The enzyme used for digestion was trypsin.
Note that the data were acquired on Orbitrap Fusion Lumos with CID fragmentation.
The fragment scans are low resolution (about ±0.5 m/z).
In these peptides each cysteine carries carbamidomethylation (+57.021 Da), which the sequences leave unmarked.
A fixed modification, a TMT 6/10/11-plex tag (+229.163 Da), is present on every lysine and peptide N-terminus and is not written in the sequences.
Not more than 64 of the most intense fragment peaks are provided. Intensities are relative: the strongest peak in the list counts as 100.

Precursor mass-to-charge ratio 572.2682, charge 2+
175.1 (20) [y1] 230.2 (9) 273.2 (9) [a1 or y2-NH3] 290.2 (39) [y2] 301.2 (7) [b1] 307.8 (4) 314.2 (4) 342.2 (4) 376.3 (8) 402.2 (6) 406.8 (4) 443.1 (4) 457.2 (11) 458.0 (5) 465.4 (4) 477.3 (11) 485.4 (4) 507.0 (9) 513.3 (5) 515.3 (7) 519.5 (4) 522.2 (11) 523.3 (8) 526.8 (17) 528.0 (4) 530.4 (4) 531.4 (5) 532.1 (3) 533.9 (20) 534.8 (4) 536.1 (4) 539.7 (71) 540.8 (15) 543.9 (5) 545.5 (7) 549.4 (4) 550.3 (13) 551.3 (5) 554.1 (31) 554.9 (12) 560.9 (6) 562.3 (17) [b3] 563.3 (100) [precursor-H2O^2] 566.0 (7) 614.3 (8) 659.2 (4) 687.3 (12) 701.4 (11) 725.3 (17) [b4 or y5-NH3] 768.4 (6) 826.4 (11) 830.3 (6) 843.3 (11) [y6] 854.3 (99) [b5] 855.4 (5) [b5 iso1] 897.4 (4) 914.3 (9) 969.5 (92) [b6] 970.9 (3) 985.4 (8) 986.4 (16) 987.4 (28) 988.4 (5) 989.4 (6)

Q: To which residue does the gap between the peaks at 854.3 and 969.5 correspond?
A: The gap is 115.2, which matches aspartate (D), residue mass 115.0.

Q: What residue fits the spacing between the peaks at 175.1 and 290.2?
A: The gap amounts to 115.1; the matching residue is aspartate (D) at residue mass 115.0.

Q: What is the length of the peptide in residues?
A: It has 7 residues.

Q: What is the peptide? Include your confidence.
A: ATCYEDR
Match confidence: confident
Other candidates: -

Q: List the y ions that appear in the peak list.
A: y1, y2 and y6.

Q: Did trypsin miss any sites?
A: None were missed.

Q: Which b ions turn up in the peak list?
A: b1, b3, b5 and b6.